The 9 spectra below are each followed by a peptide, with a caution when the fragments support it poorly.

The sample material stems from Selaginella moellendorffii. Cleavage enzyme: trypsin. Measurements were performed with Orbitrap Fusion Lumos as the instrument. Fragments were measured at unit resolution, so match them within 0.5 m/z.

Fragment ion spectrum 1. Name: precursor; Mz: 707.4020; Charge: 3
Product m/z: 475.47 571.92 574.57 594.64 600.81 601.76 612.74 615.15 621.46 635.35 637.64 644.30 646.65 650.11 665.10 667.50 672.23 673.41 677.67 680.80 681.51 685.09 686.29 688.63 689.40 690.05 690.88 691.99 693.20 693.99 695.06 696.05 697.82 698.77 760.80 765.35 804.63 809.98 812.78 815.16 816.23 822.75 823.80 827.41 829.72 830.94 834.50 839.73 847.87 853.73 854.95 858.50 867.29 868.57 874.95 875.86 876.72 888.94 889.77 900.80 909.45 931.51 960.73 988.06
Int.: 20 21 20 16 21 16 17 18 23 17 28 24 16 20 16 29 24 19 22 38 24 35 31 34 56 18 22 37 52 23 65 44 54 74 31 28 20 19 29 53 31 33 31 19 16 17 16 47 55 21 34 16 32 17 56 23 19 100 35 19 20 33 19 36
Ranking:
  ALNHPTNILSVLSWVSQLK (outside chance, 25%)
  another sequence or form (favoured, 75%)
What each peak is: y4 475.47, b12++ 637.64, b13++ 680.80, b16++ 867.29, y8 960.73

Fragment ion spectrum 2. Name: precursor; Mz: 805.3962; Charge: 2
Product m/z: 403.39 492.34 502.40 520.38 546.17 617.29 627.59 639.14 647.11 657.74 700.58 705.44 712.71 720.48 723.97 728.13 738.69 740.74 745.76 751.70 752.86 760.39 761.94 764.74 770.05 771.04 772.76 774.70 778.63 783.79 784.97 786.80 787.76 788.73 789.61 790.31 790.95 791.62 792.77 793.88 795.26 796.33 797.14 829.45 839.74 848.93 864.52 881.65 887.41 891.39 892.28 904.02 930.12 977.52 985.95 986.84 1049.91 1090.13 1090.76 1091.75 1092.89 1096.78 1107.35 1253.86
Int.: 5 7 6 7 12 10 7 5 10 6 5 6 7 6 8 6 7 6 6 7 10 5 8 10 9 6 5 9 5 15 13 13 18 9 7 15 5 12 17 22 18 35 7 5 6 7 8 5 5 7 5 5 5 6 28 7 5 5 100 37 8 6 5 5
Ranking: unknown

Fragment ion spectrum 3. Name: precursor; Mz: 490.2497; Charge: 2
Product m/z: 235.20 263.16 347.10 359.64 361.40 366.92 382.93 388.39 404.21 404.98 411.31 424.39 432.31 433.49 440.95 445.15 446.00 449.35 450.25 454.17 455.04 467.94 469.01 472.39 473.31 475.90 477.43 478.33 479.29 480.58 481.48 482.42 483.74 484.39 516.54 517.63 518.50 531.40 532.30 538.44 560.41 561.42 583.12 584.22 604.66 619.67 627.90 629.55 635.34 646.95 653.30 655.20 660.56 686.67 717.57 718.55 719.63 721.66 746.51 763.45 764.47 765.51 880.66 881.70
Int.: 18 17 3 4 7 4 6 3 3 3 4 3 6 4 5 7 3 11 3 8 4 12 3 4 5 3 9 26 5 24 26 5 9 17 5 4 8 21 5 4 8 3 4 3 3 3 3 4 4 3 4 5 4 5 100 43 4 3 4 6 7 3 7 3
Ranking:
  VYGEPGMVK (uncertain, 45%)
  another sequence or form (uncertain, 55%)
What each peak is: a2 235.20, b2 263.16, b4 449.35, b4 iso1 450.25, precursor-H2O++ 481.48, y5 531.40, y5 iso1 532.30, y6 660.56, y7 717.57, y7 iso1 718.55, y8 880.66, y8 iso1 881.70

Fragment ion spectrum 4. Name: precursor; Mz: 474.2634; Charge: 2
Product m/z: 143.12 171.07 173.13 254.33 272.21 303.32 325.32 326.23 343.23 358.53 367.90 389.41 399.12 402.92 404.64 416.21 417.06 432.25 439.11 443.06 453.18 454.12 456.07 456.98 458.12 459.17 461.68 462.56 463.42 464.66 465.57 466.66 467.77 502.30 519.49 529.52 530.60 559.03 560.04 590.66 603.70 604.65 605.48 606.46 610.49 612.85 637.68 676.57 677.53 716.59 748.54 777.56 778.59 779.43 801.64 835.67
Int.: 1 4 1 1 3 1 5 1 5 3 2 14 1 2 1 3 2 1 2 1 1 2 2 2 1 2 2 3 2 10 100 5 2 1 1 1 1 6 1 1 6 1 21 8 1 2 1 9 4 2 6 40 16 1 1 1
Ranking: none found

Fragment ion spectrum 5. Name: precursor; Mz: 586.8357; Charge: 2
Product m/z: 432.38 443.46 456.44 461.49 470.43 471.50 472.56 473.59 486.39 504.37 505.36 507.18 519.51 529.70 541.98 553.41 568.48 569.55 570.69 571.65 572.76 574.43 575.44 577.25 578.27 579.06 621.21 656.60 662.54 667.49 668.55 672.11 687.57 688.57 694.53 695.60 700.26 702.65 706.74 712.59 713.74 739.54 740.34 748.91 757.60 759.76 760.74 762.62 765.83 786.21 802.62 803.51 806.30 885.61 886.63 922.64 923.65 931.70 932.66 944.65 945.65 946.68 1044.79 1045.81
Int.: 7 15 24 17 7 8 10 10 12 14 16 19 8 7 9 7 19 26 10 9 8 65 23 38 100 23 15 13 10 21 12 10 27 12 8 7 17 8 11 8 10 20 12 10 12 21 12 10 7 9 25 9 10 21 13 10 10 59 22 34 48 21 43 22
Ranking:
  KLEDLLNTAR (probable, 90%)
Calculated monoisotopic mass: 1171.6561 Da; Matched intensity: 39%
What each peak is: y4 461.49, b4 486.39, y5 574.43, y5 iso1 575.44, precursor-H2O++ 578.27, y6 687.57, y6 iso1 688.57, b6-H2O 694.53, b6 712.59, y7 802.62, y7 iso1 803.51, y8 931.70, y8 iso1 932.66, y9 1044.79, y9 iso1 1045.81

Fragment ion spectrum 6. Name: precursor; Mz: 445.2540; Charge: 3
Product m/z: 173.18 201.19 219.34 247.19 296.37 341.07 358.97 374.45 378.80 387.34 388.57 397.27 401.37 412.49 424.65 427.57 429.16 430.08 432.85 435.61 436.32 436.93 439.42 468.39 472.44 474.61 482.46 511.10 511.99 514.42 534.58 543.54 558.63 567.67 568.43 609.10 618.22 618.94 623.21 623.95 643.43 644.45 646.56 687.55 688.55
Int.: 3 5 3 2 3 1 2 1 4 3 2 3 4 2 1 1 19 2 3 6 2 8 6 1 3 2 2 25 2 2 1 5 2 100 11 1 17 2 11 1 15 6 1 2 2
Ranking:
  VTLGGKDEFIVR (probable, 85%)
  another sequence or form (outside chance, 15%)
Calculated monoisotopic mass: 1332.7402 Da; Matched intensity: 56%
What each peak is: a2 173.18, b2 201.19, y3 387.34, y8++ 482.46, y9++ 511.10, y10++ 567.67, y11++ 618.22, a7 643.43

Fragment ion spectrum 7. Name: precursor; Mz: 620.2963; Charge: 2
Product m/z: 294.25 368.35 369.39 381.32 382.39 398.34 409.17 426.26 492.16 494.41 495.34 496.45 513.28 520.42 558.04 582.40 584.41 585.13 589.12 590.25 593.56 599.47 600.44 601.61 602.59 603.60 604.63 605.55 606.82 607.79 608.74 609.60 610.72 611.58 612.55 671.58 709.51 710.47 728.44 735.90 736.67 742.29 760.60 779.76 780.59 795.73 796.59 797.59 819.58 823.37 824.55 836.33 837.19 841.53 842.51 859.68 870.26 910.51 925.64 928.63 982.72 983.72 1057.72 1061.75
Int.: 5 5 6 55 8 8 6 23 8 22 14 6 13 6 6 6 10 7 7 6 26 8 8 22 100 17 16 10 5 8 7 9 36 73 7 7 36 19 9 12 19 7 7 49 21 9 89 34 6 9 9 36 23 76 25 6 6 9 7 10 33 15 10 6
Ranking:
  EQGESSQISFK (probable, 95%)
Calculated monoisotopic mass: 1238.5779 Da; Matched intensity: 46%
What each peak is: y2 294.25, y3 381.32, y3 iso1 382.39, b4-H2O 426.26, y4 494.41, b5-H2O 513.28, precursor-H2O++ 611.58, y6 709.51, y6 iso1 710.47, b7-H2O 728.44, y7 796.59, y7 iso1 797.59, b8-H2O 841.53, b8-H2O iso1 842.51, y8 925.64, y9 982.72, y9 iso1 983.72

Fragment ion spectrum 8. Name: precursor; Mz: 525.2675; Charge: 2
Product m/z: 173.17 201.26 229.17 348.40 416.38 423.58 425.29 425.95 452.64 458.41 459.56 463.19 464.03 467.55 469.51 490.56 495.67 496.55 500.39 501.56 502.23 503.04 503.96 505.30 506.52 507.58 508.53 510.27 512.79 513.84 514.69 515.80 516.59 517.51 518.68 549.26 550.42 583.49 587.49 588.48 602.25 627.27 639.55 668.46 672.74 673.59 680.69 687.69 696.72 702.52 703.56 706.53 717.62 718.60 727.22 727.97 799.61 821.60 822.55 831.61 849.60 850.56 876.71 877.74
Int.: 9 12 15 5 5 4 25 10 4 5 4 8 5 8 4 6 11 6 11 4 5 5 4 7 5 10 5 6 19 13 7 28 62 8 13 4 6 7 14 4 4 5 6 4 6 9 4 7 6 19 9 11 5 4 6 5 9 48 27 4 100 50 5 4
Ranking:
  FDSLPLSDR (outside chance, 35%)
  another sequence or form (favoured, 65%)
What each peak is: b4 463.19, precursor-H2O++ 516.59, y5 587.49, y5 iso1 588.48, b6 673.59

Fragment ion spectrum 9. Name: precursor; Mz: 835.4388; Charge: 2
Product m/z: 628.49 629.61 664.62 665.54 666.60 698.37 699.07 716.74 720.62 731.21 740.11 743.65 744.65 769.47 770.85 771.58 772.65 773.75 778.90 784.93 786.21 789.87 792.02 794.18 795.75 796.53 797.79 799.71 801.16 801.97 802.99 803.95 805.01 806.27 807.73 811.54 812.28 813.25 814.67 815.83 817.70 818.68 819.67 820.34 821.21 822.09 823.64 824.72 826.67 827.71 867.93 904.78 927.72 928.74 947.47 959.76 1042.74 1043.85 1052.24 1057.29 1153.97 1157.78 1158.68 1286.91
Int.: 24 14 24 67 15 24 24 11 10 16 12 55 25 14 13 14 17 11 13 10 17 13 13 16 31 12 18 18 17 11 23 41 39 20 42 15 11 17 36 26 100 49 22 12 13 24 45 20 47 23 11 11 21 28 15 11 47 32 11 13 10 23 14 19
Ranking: no peptide assigned